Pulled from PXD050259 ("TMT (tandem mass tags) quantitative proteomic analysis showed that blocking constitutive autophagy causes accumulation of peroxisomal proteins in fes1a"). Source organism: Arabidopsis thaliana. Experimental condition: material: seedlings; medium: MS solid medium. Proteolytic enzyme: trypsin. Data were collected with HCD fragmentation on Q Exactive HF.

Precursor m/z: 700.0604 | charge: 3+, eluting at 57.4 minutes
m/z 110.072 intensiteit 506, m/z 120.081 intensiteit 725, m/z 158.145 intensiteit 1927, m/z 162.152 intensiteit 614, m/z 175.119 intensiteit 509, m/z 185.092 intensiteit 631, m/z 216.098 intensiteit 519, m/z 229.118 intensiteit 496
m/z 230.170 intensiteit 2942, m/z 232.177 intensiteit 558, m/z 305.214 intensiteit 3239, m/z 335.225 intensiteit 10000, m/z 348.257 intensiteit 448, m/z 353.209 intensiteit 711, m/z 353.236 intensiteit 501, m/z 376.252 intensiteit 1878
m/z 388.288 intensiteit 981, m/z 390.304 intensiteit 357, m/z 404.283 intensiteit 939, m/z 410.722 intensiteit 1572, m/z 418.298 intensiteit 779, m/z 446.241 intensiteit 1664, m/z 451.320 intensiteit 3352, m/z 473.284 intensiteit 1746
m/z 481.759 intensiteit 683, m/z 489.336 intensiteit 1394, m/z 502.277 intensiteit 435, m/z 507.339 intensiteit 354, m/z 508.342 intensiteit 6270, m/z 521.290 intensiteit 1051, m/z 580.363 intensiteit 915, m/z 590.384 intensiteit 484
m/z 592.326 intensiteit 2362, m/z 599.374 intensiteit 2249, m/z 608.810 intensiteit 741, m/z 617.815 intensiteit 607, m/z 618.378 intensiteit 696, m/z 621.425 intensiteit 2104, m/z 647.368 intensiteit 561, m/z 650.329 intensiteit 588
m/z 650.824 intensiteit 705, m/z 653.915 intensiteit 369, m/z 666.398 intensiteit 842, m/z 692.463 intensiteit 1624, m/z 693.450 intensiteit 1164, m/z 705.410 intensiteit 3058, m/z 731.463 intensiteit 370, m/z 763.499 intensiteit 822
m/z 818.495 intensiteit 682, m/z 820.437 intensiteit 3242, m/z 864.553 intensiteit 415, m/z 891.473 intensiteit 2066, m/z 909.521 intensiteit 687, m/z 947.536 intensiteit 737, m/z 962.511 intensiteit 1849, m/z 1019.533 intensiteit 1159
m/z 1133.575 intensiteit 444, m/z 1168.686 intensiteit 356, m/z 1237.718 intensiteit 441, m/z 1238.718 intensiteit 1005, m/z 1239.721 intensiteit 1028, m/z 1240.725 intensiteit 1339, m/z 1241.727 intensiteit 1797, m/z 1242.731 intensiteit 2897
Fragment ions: 451.320 -> y1 +K(tmtpro) | 508.342 -> y2 +G | 621.425 -> y3 +I | 692.463 -> y4 +A | 763.499 -> y5 +A | 864.553 -> y6 +T | 521.290 -> b2 +(tmtpro)-TD | 592.326 -> b3 +A | 705.410 -> b4 +L | 820.437 -> b5 +D | 891.473 -> b6 +A | 962.511 -> b7 +A | 1019.533 -> b8 +G | 1133.575 -> b9 +N | 305.214 -> tag ion
Shortlist:
- (tmtpro)-TDALDAAGNTTAAIGK(tmtpro) [high]
Mods: a TMTpro tag on the N-terminus and a TMTpro tag on K16
Calculated mass: 2097.1563 Da
Mass error: +1.5 ppm
Intensity explained: 37%
Cleavages seen: 14 of 15
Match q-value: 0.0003
Neutral mass: 2097.159 Da
Likely interfering peptide: (tmtpro)-LAELSEK(tmtpro), charge 2, m/z 699.43; its peaks: 489.336 -> b2 | 580.363 -> y2 | 618.378 -> b3 | 731.463 -> b4 | 818.495 -> b5 | 909.521 -> y5 | 947.536 -> b6